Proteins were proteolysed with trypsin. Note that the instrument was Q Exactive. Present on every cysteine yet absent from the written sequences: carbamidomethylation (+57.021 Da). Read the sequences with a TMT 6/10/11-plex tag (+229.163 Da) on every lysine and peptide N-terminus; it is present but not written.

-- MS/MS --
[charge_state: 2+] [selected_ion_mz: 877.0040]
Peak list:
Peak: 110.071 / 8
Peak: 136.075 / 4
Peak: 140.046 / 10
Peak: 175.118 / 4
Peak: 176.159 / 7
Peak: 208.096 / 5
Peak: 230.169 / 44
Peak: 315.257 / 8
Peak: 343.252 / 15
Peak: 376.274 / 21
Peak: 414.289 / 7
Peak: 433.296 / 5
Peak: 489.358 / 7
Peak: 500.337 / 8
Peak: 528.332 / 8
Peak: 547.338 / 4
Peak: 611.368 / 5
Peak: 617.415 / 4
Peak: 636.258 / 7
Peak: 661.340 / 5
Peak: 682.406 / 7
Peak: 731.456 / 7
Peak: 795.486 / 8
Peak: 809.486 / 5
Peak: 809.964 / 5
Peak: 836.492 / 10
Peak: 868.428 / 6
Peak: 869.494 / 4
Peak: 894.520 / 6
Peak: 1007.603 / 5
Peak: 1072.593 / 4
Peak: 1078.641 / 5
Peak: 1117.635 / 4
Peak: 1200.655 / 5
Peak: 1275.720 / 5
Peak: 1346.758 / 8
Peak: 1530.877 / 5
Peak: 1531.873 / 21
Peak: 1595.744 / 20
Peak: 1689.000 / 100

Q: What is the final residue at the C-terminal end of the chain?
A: The residue is lysine (K).

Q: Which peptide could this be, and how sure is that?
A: LANM[Oxidation]ALYNQIK - very high

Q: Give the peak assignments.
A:
- 136.075: Imm-Y
- 230.169: whole tag
- 315.257: a(1)
- 343.252: b(1)
- 376.274: y(1)
- 414.289: b(2)
- 489.358: y(2)
- 500.337: a(3)
- 528.332: b(3)
- 611.368: b(4)-CH4SO
- 617.415: y(3)
- 682.406: b(5)-CH4SO
- 731.456: y(4)
- 795.486: b(6)-CH4SO
- 894.520: y(5)
- 1007.603: y(6)
- 1072.593: b(8)-CH4SO
- 1078.641: y(7)
- 1200.655: b(9)-CH4SO
- 1275.720: y(9)-CH4SO
- 1346.758: y(10)-CH4SO

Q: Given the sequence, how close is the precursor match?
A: Calc. m/z 877.0078, error -4.3 ppm.

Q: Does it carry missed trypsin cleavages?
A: Count: 0.

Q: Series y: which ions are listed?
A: y1, y2, y3, y4, y5, y6 and y7.